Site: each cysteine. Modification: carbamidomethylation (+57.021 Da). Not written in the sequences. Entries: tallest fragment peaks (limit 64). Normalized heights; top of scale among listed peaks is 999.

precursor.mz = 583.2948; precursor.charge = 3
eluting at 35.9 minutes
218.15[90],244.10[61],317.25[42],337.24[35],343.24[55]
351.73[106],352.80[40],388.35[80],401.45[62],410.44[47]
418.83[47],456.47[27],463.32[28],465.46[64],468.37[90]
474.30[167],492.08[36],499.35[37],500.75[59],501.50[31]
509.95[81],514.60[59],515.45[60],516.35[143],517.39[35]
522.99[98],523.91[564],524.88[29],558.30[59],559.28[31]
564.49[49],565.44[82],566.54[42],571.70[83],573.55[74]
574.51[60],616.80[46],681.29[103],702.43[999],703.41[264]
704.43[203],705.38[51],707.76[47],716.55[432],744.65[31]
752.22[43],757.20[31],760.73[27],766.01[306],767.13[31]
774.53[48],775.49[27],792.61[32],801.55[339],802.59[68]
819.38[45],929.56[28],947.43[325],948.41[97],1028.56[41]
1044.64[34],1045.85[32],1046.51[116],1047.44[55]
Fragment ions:
  218.15 y2
  317.25 y3
  351.73 y6²⁺
  388.35 y4
  463.32 b4
  474.30 b8²⁺
  499.35 y5-NH3
  516.35 y5
  517.39 y5+i
  522.99 y9²⁺
  523.91 b9²⁺
  558.30 b5-H2O
  616.80 b10²⁺
  681.29 b11²⁺
  702.43 y6
  703.41 y6+i
  716.55 b12²⁺
  766.01 b13²⁺
  801.55 b14²⁺ or y7
  819.38 b7
  929.56 y8
  947.43 b8
  948.41 b8+i
  1028.56 b9-H2O
  1044.64 y9
  1046.51 b9
  1047.44 b9+i
Ranking:
  M[Oxidation]LDSLQDQVWQAVAK	0.99
Modifications: oxidation on M1 | Monoisotopic mass: 1746.8611 Da | Matched intensity: 70% | Backbone bonds with an ion: 9 of 14 | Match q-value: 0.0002 | Order not fixed by the main ion series: M1-S4, L5-Q6, A14-K15

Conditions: The origin of the sample is Mycobacterium tuberculosis variant bovis BCG. The proteins underwent trypsin digestion. The measurements were made on LTQ Orbitrap Velos Pro. Fragment m/z values are accurate only to about 0.5.